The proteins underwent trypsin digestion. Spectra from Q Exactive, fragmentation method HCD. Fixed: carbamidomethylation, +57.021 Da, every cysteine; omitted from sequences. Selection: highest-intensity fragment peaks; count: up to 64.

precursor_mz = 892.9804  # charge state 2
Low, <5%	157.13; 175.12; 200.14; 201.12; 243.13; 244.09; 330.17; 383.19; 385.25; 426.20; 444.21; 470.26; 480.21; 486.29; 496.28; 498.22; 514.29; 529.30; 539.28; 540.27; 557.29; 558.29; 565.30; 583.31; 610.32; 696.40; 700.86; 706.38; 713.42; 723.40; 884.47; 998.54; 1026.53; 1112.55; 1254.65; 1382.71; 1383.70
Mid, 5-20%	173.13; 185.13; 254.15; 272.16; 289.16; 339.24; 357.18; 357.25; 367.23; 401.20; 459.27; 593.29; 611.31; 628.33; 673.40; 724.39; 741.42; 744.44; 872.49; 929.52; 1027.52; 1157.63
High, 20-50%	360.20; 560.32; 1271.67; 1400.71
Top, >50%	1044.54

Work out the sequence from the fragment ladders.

Since the precursor at m/z 892.9804 has charge 2+, its neutral mass is 1783.946 Da.

y series, reading in from the C-terminus, initial value water plus a proton (19.018):
y1 175.12: +156.10 = R
y2 289.16: +114.04 = N
y3 360.20: +71.04 = A
y4 459.27: +99.07 = V
y5 560.32: +101.05 = T
y6 673.40: +113.08 = L/I
y7 744.44: +71.04 = A
y8 872.49: +128.05 = Q
y9 929.52: +57.03 = G
y10 1044.54: +115.02 = possibly D
y11 1157.63: +113.09 = L/I
y12 1271.67: +114.04 = N
y13 1400.71: +129.04 = E
Subtract the last y ion from the whole peptide (MH+): 384.24 = a stretch that the mass alone does not identify

b ladder (N-terminus first), start = proton (1.007):
b2 185.13: +184.12 = a gap that may be A + L/I (this step gives no order)
b3 272.16: +87.03 = S
b4 385.25: +113.09 = L/I
b5 514.29: +129.04 = E
b6 628.33: +114.04 = N
b7 741.42: +113.09 = L/I
b? 1112.55: +371.13 = a stretch that the mass alone does not identify

Partial sequence: <184.12>SLENL<115.02>GQALTVANR. L stands for leucine or isoleucine, which have the same mass.

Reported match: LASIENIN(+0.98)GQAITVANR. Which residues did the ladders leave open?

184.12 = LA (calculated 184.121)
115.02 = N(+0.98) (calculated 115.027)
Its calculated mass is 1783.943 Da, and the precursor gives 1783.946.

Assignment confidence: confident, 99%
Labelled peaks: {"1044.54": "y10", "560.32": "y5", "1271.67": "y12", "1400.71": "y13", "360.20": "y3", "1157.63": "y11", "929.52": "y9", "272.16": "b3", "254.15": "b3-18", "744.44": "y7", "611.31": "b6-17", "741.42": "b7", "459.27": "y4", "628.33": "b6", "673.40": "y6", "367.23": "b4-18", "173.13": "int(SI-28)", "724.39": "b7-17", "872.49": "y8", "289.16": "y2", "185.13": "b2", "1027.52": "y10-17", "357.25": "a4", "357.18": "int(IEN)", "401.20": "int(ASIE)", "1383.70": "y13-18 M+1", "610.32": "b6-18", "201.12": "int(SI)", "496.28": "b5-18", "723.40": "b7-18", "175.12": "y1", "514.29": "b5", "1382.71": "y13-18", "330.17": "int(SIE)", "884.47": "p-17^2+", "1026.53": "y10-18", "444.21": "int(SIEN)", "385.25": "b4", "244.09": "int(EN)", "157.13": "a2", "243.13": "int(IE)", "1112.55": "b11", "1254.65": "y12-17", "700.86": "y13^2+", "486.29": "a5", "470.26": "int(IENI)", "713.42": "a7"}